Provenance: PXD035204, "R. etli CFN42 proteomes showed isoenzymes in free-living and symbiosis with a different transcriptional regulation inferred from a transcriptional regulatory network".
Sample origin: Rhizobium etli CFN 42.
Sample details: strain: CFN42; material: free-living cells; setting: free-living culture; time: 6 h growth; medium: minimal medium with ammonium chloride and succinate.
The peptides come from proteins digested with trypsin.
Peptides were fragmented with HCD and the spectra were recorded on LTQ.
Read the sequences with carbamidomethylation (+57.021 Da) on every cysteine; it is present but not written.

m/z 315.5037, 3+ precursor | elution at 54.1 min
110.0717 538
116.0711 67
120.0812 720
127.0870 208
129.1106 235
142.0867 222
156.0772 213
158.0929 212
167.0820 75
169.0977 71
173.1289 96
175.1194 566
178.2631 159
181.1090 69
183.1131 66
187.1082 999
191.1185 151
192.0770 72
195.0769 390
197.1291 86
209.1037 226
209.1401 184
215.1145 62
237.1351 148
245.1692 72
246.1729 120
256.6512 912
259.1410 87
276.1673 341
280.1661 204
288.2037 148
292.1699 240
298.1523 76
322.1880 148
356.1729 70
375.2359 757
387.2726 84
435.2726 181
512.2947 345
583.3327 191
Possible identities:
#1 DVFAHVTR (99%)
PTMs: none
Molecular formula: C42H65N13O12
Calculated mass: 943.4876 Da
Intensity explained: 67%
Protein: Probable multidrug ABC transporter, ATP-binding protein (RHE_CH03507, Q2K4H3)
Species: Rhizobium etli
Residues whose order the peaks leave open: D1-F3
Annotation: immonium H (110.0717), immonium F (120.0812), y1-NH3 (158.0929), y1 (175.1194), int AH-CO (181.1090), a2 (187.1082), int AH (209.1037), int HV-CO (209.1401), int HV (237.1351), y4++ (256.6512), y2-NH3 (259.1410), y2 (276.1673), y5++ (292.1699), int FAH (356.1729), y3 (375.2359), y4 (512.2947), y5 (583.3327)